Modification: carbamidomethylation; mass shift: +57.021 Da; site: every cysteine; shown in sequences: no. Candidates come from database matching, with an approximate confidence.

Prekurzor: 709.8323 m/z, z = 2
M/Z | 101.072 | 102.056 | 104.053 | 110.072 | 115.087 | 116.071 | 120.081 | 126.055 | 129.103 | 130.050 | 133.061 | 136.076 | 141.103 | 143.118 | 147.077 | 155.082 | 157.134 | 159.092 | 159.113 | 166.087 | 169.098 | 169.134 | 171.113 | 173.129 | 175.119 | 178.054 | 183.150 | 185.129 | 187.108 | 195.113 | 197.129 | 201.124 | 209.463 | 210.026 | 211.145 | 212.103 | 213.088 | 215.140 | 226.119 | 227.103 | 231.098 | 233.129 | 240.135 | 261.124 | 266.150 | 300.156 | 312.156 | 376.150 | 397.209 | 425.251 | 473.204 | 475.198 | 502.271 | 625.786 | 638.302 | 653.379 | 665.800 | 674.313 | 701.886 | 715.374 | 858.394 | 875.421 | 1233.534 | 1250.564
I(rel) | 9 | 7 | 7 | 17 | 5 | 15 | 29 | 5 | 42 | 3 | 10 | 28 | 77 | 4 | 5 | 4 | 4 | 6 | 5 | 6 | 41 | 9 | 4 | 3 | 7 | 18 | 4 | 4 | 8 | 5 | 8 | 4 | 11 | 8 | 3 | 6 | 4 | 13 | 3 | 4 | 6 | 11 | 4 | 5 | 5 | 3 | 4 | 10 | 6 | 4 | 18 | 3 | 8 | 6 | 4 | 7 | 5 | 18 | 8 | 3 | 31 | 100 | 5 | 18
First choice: APPYDPRFPNMN
Estimated confidence: confident, 99%
PTMs: none
Molecular formula: C64H91N17O18S
Calculated mass: 1417.6449 Da
Error: +3.6 ppm
Explained intensity: 59%
Cleavages seen: 6 of 11
Measured neutral mass: 1417.650 Da
Specificity: one end was not made by the enzyme
Peak labels: 104.053 imm M; 120.081 imm F; 133.061 y1+; 136.076 imm Y; 141.103 a2+; 169.098 b2+; 195.113 internal-PP; 212.103 internal-PN; 213.088 internal-DP; 233.129 internal-PY-CO; 261.124 internal-PY; 266.150 b3+; 376.150 internal-PYD; 473.204 internal-PPYD; 475.198 y4+; 625.786 y10++; 665.800 y11-NH3++; 674.313 y11++; 858.394 y7-NH3+; 875.421 y7+; 1233.534 y10-NH3+; 1250.564 y10+

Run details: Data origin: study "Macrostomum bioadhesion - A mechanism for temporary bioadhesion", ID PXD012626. The sample was prepared from Macrostomum lignano. The sample: strain: DV1; material: tail tissue; extract: deglycosylated. The enzyme used for digestion was Lys-N. Peptides were fragmented with HCD and the spectra were recorded on Q Exactive.